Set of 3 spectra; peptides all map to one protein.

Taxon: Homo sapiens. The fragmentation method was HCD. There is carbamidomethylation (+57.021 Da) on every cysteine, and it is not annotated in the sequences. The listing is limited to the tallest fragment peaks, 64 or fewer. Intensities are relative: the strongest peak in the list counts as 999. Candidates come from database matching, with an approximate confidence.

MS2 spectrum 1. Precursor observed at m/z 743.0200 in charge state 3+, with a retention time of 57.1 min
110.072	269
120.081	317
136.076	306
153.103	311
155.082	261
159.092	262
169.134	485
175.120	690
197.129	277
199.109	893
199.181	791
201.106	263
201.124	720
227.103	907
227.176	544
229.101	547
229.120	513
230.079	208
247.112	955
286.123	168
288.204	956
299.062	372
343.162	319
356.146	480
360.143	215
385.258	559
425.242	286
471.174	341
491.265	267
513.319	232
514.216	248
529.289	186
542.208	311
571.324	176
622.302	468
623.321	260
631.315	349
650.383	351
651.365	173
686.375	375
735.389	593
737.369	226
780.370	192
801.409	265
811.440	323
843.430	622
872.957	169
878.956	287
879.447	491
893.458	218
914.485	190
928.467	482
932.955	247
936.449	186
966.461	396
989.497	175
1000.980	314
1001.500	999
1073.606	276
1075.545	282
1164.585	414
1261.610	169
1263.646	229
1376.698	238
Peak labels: 175.120 y1+ +R, 288.204 y2+ +L, 385.258 y3+ +P, 513.319 y4+ +Q, 650.383 y5+ +H, 928.467 y7+ +YD, 1075.545 y8+ +F, 1261.610 y9+ +W, 631.315 y9++, 843.430 y13++, 878.956 y14++ +A, 936.449 y15++ +D, 1000.980 y16++ +E, 227.103 b2+ +PE, 356.146 b3+ +E, 471.174 b4+ +D, 542.208 b5+ +A, 622.302 y9-H2O++, 199.109 a2+, 514.216 a5+, 169.134 int. PV-CO, 197.129 int. PV, 201.124 int. LD-CO, 229.120 int. LD, 425.242 int. PVLD, 110.072 H immonium, 120.081 F immonium, 136.076 Y immonium, 159.092 W immonium
Best hit: PEEDAPVLDWFYDHQPLR 0.99

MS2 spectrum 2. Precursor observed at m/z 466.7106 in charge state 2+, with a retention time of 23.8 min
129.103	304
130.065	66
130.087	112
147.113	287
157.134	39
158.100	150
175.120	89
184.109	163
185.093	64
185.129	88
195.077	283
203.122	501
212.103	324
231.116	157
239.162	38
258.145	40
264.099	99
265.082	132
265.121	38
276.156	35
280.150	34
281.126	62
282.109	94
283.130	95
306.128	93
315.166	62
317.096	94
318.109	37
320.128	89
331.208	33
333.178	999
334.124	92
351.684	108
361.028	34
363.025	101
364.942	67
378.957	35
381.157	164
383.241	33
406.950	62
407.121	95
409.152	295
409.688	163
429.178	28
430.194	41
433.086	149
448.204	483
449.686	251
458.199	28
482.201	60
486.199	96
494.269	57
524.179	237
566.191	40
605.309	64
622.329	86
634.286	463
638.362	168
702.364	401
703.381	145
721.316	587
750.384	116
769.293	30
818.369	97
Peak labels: 147.113 y1+ +K, 276.156 y2+ +E, 333.178 y3+ +G, 448.204 y4+ +D, 634.286 y5+ +W, 721.316 y6+ +S, 818.369 y7+ +P, 409.688 y7++, 212.103 b2+ +NP, 129.103 y1-H2O+, 130.087 y1-NH3+, 258.145 y2-H2O+, 315.166 y3-H2O+, 430.194 y4-H2O+, 195.077 b2-NH3+, 281.126 b3-H2O+, 282.109 b3-NH3+, 184.109 a2+, 458.199 p-NH3++, 185.093 int. PS, 486.199 int. PSWD
Best hit: NPSWDGEK 0.99

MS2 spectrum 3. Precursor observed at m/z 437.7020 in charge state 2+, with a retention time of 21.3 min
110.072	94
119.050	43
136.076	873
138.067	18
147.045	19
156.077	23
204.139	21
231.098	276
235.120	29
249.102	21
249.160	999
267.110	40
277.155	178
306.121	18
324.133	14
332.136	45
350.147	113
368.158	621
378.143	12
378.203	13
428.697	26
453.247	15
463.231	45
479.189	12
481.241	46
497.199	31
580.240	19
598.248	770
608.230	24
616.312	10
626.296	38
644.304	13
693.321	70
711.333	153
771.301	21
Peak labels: 231.098 y2+ +PD, 368.158 y3+ +H, 497.199 y4+ +E, 249.102 y4++, 598.248 y5+ +T, 711.333 y6+ +L, 277.155 b2+ +YL, 378.203 b3+ +T, 644.304 b5+ +EH, 350.147 y3-H2O+, 479.189 y4-H2O+, 580.240 y5-H2O+, 693.321 y6-H2O+, 626.296 b5-H2O+, 249.160 a2+, 616.312 a5+, 428.697 p-H2O++, 235.120 int. HP, 267.110 int. EH, 481.241 int. LTEH, 110.072 H immonium, 136.076 Y immonium
Best hit: YLTEHPD 0.99

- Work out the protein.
  Pre-mRNA-processing-splicing factor 8 (PRPF8, Q6P2Q9).